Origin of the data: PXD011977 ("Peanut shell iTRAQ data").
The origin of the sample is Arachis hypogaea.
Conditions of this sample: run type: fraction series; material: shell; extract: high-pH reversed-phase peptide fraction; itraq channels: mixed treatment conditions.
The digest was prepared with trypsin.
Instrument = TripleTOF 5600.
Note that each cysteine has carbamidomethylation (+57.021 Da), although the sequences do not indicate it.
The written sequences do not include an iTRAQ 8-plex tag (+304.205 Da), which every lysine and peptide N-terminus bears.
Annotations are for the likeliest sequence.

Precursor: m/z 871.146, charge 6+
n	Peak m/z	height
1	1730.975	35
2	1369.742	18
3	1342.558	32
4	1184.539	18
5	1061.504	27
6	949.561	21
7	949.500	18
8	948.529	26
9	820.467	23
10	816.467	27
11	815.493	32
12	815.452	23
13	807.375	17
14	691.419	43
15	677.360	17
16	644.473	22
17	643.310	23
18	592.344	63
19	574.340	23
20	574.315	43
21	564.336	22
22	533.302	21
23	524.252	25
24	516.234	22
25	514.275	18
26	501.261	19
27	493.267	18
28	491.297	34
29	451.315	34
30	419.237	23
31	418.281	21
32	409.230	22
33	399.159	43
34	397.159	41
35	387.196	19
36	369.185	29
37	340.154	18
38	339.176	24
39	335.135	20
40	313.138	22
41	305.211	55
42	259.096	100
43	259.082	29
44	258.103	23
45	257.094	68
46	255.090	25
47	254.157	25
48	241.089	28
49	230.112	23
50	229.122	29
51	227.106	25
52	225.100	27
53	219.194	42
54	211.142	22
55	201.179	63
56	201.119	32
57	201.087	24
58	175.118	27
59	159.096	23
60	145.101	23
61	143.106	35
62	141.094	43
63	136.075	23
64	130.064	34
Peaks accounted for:
* 175.118 = y1 +R
* 815.452 = y7
* 1730.975 = y13
* 491.297 = b1 +W
* 592.344 = b2 +T
* 691.419 = b3 +V
* 820.467 = b4 +Q[Deamidated]
* 949.500 = b5 +E
* 949.561 = y15-H2O++
* 574.340 = b2-H2O
* 564.336 = a2
* 159.096 = imm. W
Proposed peptide: WTVQ[Deamidated]EVAESVKEDFGTIDILVHSLANGPEVTKPLLETSR
Match probability: 0.40
Other contenders: WTVQEVAESVKEDFGTIDILVHSLAN[Deamidated]GPEVTKPLLETSR, probability 0.15; something unlisted, probability 0.45
Neutral mass: 5220.832 Da